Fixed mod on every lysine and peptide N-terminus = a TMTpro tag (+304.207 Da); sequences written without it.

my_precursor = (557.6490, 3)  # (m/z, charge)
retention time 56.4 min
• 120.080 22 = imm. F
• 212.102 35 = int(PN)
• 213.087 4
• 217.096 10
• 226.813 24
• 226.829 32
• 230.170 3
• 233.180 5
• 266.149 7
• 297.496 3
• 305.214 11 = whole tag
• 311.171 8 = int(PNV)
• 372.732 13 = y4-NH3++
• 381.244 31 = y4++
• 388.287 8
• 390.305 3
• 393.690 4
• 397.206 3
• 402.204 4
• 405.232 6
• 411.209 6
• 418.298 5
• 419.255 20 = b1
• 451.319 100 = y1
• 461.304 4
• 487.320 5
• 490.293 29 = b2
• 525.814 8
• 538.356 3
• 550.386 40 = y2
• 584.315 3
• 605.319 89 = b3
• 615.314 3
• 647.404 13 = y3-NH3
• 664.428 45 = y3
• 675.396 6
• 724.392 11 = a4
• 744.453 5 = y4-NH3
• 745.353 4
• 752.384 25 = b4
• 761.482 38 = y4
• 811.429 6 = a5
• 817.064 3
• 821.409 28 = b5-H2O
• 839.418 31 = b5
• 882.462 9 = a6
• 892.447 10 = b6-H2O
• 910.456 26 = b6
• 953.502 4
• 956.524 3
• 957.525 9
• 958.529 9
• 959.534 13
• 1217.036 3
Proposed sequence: NADFSAPNVK
Conf.: almost certain
Modified residues: only the fixed ones | Chemical formula: C62[13C]14H121N15[15N]4O22 | Cleavages seen: 9 of 9 | Source protein: DNA topoisomerase (ATP-hydrolyzing) (top6A, Q6MJB7) | Protein's organism: Bdellovibrio bacteriovorus | Stretches of unproven order: none

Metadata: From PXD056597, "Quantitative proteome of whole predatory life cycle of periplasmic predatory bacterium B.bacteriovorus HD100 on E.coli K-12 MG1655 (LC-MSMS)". Organism of origin: Bdellovibrio bacteriovorus HD100. Protease: trypsin. Data were collected on Orbitrap Fusion Lumos.